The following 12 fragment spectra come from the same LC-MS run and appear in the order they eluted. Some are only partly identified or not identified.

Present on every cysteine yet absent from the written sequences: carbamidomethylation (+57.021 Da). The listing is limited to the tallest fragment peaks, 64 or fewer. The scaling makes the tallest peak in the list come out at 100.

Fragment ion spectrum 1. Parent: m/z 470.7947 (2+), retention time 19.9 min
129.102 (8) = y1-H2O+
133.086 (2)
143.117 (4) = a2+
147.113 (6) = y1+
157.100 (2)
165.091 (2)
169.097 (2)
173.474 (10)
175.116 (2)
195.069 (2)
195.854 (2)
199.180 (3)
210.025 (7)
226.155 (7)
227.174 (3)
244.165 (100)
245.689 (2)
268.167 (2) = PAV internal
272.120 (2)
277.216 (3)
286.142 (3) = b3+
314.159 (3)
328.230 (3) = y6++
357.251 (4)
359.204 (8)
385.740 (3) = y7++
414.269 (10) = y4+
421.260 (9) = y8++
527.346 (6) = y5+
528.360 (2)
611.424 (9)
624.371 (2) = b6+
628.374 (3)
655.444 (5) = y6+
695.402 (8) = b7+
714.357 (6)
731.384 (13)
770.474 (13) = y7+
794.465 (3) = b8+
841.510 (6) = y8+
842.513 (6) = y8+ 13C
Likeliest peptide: VADKLPAVK 99%
Molecular formula: C43H77N11O12
Source protein: Elongation factor 3 (tef3, B6K119)
Order taken from the database: none

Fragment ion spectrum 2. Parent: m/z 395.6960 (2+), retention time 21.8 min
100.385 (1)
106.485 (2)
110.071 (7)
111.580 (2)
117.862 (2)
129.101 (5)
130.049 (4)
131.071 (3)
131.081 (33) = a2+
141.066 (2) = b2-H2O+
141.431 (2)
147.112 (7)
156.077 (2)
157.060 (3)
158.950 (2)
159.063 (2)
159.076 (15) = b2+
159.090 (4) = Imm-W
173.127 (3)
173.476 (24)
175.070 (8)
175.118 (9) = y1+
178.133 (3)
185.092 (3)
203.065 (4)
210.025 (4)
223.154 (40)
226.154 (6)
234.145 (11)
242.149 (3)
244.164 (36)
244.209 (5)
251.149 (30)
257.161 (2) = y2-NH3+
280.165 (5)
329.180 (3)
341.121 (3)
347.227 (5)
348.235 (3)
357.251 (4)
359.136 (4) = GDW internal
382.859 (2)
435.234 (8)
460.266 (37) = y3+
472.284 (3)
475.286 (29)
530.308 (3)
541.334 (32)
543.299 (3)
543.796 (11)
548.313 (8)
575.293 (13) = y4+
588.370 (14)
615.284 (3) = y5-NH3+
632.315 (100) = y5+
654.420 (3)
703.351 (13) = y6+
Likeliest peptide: SAGDWVR 90%
Molecular formula: C34H51N11O11
Source protein: Transaltion initiation factor (sce3, B6K480)
Order taken from the database: W5-V6

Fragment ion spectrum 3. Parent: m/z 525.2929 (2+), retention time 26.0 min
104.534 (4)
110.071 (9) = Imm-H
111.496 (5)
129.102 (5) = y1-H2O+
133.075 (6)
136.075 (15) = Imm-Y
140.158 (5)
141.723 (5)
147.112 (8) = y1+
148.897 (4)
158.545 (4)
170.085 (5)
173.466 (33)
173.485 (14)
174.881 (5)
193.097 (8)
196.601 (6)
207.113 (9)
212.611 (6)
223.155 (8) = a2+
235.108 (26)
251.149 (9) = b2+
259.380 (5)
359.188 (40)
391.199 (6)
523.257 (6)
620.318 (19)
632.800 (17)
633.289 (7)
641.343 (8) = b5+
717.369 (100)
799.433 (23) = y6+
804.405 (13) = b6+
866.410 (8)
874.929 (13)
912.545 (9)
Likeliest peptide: HLYQVYVK 60%; or another sequence or form 40%

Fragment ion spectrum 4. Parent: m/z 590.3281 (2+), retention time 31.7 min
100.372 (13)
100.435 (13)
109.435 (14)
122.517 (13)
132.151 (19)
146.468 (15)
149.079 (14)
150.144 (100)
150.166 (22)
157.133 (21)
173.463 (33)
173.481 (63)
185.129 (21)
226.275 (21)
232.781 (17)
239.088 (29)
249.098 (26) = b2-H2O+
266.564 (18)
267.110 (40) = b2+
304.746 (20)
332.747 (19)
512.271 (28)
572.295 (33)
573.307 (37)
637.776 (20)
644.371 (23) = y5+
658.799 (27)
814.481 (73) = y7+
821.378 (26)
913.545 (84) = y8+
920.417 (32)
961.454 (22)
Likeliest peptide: EHVGLLLNER 80%; or another sequence or form 20%

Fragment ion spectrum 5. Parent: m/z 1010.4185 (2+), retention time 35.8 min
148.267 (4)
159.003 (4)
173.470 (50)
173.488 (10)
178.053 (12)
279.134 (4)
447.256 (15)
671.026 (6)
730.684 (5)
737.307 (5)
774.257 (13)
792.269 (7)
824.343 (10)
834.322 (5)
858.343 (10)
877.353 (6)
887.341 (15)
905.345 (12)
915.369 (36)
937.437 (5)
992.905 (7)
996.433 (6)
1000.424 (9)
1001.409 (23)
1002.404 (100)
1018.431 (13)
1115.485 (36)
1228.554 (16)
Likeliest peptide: none found

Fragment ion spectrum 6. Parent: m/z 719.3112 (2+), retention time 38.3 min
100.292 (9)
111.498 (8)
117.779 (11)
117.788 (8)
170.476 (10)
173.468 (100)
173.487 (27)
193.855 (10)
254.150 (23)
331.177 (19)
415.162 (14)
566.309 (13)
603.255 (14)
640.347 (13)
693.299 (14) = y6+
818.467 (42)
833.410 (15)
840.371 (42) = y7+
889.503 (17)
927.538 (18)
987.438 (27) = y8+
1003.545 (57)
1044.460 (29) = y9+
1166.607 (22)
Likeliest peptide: EYTGFFDQTSDK 90%
Molecular formula: C64H88N14O24
Source protein: V-type proton ATPase subunit (vma6, B6JZ87)
Order taken from the database: E1-T3, D7-K12

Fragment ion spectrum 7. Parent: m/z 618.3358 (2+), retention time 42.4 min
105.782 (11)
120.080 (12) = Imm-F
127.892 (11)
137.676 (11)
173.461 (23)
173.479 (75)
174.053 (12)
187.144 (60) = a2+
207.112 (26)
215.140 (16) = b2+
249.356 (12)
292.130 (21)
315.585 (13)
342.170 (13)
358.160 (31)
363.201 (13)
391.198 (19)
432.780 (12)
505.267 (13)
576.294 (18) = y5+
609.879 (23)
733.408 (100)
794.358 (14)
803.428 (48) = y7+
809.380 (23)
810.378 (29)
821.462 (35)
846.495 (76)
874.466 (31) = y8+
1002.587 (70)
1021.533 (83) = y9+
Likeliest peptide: TIFANINDISK 90%
Molecular formula: C55H90N14O18
Source protein: Translation initiation factor eIF2 beta subunit (tif212, B6K8C5)
Order taken from the database: T1-I2, N5-I6, N7-K11

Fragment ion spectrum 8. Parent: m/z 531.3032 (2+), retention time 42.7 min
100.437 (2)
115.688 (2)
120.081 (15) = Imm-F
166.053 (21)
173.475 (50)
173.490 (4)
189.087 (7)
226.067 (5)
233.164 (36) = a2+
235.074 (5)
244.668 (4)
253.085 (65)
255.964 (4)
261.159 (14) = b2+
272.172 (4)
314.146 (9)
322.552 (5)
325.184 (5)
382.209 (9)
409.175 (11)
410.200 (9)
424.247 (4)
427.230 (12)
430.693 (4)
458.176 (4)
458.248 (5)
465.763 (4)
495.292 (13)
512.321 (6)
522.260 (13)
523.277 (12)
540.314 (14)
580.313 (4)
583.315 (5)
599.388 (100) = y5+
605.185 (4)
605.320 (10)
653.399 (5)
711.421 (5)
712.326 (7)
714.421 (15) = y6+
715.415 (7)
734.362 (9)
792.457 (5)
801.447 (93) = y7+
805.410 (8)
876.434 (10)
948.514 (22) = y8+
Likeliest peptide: LFSDPTLLR 85%; or another sequence or form 15%
Molecular formula: C49H80N12O14
Source protein: Phosphoribosyl-AMP cyclohydrolase/phosphoribosyl-ATP pyrophosphohydrolase His7 (his7, B6K2D2)
Order taken from the database: P5-R9
Likely interfering peptide: DAAAEFWPR/2 at m/z 531.75, with 272.17 (y2+) | 458.25 (y3+) | 605.32 (y4+) | 734.36 (y5+) | 876.43 (y7+)

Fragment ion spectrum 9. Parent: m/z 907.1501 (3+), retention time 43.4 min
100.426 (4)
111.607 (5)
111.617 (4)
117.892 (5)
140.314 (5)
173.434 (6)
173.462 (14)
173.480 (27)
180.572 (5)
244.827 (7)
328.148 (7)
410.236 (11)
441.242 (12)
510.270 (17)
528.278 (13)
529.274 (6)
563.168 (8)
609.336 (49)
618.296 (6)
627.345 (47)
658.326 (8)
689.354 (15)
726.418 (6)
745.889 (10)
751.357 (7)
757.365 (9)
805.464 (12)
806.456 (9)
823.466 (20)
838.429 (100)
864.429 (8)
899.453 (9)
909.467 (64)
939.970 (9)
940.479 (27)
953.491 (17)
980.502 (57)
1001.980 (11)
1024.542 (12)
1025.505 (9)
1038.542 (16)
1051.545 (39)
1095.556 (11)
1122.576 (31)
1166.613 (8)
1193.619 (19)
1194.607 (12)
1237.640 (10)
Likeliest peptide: no reliable match

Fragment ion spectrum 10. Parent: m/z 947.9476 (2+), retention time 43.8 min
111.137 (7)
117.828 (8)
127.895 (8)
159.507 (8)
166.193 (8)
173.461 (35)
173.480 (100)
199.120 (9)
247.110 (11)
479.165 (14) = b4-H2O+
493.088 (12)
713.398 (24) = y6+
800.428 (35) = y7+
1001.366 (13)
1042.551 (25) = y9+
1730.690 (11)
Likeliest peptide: EM[+15.9949]YGADGIELSPLAQER 60%; or another sequence or form 40%

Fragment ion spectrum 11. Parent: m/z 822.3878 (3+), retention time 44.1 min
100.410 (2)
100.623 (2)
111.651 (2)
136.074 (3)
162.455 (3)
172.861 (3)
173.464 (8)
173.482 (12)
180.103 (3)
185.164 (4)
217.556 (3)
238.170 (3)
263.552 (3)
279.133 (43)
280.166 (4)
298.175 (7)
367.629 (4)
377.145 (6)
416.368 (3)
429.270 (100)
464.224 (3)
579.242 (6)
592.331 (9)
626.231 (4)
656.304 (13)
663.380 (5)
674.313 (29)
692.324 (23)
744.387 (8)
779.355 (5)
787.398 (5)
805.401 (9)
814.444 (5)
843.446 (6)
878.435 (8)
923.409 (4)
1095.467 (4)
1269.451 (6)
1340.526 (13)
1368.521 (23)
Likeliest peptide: no confident match

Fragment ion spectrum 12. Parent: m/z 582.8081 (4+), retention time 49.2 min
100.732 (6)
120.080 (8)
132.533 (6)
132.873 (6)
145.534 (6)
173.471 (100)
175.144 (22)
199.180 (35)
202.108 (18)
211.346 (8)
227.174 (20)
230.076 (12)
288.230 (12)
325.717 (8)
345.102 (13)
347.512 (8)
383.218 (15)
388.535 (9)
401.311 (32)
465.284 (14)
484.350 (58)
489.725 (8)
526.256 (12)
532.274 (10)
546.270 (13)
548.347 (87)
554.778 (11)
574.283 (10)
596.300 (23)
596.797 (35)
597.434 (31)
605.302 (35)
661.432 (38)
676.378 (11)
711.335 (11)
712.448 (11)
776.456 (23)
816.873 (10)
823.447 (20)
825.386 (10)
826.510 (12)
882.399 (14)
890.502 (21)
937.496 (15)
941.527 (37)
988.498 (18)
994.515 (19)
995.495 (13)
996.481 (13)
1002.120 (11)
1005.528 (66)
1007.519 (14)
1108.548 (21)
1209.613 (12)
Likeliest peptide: no confident match

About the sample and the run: This one is from Schizosaccharomyces japonicus. The study asks which proteins stably or transiently associate with the nuclear poly(A)-binding protein Pab2 in fission yeast Schizosaccharomyces japonicus, as part of work on Pab2's role in centromeric heterochromatin. Biotinylated proteins from a strain expressing Pab2-TurboID were compared with those from the untagged parental strain. Sample conditions: material: vegetative cells; genotype: Pab2-TurboID fusion; treatment: bait: Pab2-TurboID proximity labeling; extract: streptavidin enrichment of biotinylated proteins. The sample was digested using trypsin. These are HCD spectra acquired on Orbitrap Fusion.